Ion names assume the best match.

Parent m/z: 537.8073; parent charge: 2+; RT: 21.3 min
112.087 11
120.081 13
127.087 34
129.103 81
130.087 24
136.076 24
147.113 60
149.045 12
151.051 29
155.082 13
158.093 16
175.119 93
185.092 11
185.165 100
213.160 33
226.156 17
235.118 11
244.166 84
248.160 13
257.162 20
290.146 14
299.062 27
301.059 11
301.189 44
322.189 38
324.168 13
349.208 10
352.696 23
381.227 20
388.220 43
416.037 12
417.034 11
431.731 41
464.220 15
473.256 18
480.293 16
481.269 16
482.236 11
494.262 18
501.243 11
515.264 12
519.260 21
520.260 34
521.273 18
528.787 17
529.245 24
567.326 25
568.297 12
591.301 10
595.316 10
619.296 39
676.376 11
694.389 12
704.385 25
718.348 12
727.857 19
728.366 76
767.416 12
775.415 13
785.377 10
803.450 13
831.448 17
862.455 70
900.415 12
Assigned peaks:
mz,ion
147.113,y1
244.166,y2
381.227,y3
480.293,y4
567.326,y5
704.385,y6
352.696,y6 2+
775.415,y7
862.455,y8
431.731,y8 2+
481.269,y9 2+
213.160,b2
595.316,b6
694.389,b7
831.448,b8
129.103,y1-H2O
130.087,y1-NH3
226.156,y2-H2O
676.376,b7-H2O
185.165,a2
803.450,a8
324.168,internal HSV
Candidate: LVSAHSVHPK [99%]
Molecular formula: C48H79N15O13; Mass error: +1.7 ppm; Explained intensity: 44%; Stretches of unproven order: none

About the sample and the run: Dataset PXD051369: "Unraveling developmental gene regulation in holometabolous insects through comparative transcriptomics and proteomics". This one is from Bombyx mori. Conditions of this sample: material: whole animal; time: pupa, day 3 post-pupation; stage: pupa. Digestion was done with trypsin. Instrument: Orbitrap Exploris 480; fragmentation: HCD.